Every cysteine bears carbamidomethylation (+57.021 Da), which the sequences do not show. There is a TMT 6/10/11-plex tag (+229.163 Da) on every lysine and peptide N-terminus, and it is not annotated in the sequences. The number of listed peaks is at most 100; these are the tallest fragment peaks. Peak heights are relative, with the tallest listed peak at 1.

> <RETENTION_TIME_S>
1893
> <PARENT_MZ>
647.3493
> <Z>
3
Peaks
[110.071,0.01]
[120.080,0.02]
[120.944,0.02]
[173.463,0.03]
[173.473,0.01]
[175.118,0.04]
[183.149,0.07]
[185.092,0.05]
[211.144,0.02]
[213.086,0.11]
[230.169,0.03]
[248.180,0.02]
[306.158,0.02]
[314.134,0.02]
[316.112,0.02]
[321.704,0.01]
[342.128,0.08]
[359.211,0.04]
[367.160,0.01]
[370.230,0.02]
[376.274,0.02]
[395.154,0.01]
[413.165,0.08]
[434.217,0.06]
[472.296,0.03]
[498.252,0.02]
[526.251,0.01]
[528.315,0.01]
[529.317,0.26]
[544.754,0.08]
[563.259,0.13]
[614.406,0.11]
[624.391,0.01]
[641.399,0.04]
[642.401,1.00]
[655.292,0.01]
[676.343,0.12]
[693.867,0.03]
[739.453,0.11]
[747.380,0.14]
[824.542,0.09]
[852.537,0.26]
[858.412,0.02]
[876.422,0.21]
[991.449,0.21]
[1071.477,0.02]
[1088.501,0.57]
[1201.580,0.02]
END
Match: ELGLPIPDEAIEQMR [very strong]
PTMs: only the fixed ones
Formula: C82[13C]4H143N20[15N]O27S
Calculated monoisotopic mass: 1939.0288 Da
Error: -1.4 ppm
Backbone bonds with an ion: 14 of 14
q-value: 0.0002
Protein's organism: Chaetomium thermophilum
Order not shown by the fragments: none
Assigned peaks:
y1	175.118
int LP-CO	183.149
int PD-CO	185.092
int LP	211.144
int PD	213.086
whole tag	230.169
y2	306.158
int DEA	316.112
int PDE	342.128
b1	359.211
int PDEA	413.165
y3	434.217
b2	472.296
int PDEAI	526.251
b3	529.317
y9^2	544.754
y4	563.259
a4	614.406
b4-H2O	624.391
b4	642.401
int PDEAIE	655.292
y5	676.343
b5	739.453
y6	747.380
a6	824.542
b6	852.537
y7-H2O	858.412
y7	876.422
y8	991.449
y9-NH3	1071.477
y9	1088.501
y10	1201.580

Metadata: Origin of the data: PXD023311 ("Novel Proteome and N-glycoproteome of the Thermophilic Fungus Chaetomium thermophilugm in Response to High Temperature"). The analysed material came from Thermochaetoides thermophila. Recorded for this sample: strain: CGMCC 3.17990; material: mycelium; medium: CCM medium; time: 3 days growth; temperature: 30, 50 and 55 °C mixed in one TMT set; fraction: 10. The enzyme used for digestion was trypsin. MS2 spectra: HCD, acquired on Q Exactive Plus.